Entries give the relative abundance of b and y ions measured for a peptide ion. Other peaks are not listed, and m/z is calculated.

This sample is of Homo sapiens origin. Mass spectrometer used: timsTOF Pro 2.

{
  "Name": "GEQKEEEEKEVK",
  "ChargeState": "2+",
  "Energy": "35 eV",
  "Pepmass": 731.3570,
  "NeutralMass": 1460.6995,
  "productMz": [246.181, 315.130, 375.224, 503.319, 572.267, 632.361, 701.310, 761.404, 830.353, 890.447, 959.395, 1019.489, 1087.490, 1147.584, 1216.533],
  "y": [49, 100, 73, 73, 29, 53, 29, 84, 51, 49, 49, 58, 12, 28, 29],
  "annotation": ["y2+", "b3+", "y3+", "y4+", "b5+", "y5+", "b6+", "y6+", "b7+", "y7+", "b8+", "y8+", "b9+", "y9+", "b10+"]
}

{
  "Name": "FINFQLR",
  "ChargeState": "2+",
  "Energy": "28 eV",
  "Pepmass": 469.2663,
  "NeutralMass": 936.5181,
  "productMz": [261.160, 288.203, 416.262, 563.330, 650.330, 677.373, 790.457],
  "y": [11, 5, 7, 11, 1, 100, 8],
  "annotation": ["b2+", "y2+", "y3+", "y4+", "b5+", "y5+", "y6+"]
}

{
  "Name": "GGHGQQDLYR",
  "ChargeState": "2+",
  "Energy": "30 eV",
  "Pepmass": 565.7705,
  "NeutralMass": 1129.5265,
  "productMz": [252.109, 309.131, 338.182, 437.189, 451.266, 565.248, 566.293, 694.352, 822.410, 879.432, 956.422],
  "y": [89, 34, 61, 21, 79, 94, 37, 87, 32, 100, 48],
  "annotation": ["b3+", "b4+", "y2+", "b5+", "y3+", "b6+", "y4+", "y5+", "y6+", "y7+", "b9+"]
}